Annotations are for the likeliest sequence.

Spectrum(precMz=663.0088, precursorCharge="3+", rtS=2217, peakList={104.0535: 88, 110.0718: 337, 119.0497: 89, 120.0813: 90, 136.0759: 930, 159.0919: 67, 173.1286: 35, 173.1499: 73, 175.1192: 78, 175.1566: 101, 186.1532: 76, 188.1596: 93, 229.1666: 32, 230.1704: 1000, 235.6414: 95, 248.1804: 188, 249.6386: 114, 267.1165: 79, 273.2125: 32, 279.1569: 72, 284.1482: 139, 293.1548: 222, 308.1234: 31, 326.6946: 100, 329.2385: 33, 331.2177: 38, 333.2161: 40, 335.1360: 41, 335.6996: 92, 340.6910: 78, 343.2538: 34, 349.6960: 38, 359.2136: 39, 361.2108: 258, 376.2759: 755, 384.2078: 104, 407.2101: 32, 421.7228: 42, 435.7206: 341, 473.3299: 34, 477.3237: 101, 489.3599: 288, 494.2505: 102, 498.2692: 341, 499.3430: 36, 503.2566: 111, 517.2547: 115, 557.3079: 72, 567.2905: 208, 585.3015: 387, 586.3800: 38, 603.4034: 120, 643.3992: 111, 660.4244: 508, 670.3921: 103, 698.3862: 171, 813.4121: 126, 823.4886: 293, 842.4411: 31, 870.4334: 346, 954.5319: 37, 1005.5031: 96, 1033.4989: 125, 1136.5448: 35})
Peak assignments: [(376.2759, "y1 +K[+229.1629]"), (489.3599, "y2 +L"), (603.4034, "y3 +N"), (660.4244, "y4 +G"), (823.4886, "y5 +Y"), (954.5319, "y6 +M"), (361.2108, "b1 +[+229.1629]-M"), (498.2692, "b2 +H"), (249.6386, "b2^2+"), (585.3015, "b3 +S"), (293.1548, "b3^2+"), (698.3862, "b4 +L"), (349.6960, "b4^2+"), (813.4121, "b5 +N[+0.9840]"), (407.2101, "b5^2+"), (870.4334, "b6 +G"), (435.7206, "b6^2+"), (1033.4989, "b7 +Y"), (517.2547, "b7^2+"), (586.3800, "y3-NH3"), (643.3992, "y4-NH3"), (567.2905, "b3-H2O"), (284.1482, "b3-H2O^2+"), (340.6910, "b4-H2O^2+"), (333.2161, "a1"), (557.3079, "a3"), (670.3921, "a4"), (842.4411, "a6"), (1005.5031, "a7"), (335.1360, "internal-YGN"), (104.0535, "immonium M"), (110.0718, "immonium H"), (136.0759, "immonium Y"), (230.1704, "cleaved tag")]
Sequences that fit:
- [+229.1629]-MHSLN[+0.9840]GYMYGNLK[+229.1629]	99%
Calculated monoisotopic mass: 1986.0109 Da
Precursor mass error: -3.2 ppm
Cleavages seen: 12 of 12
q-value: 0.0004
From protein: ferroxidase (cp, Q7ZU12)
Location: 633-645
Protein's organism: Danio rerio
Residues whose order the peaks leave open: none

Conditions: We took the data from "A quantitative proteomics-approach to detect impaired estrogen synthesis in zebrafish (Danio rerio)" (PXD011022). Derived from Danio rerio. The proteins were cleaved with trypsin. Instrument = Q Exactive.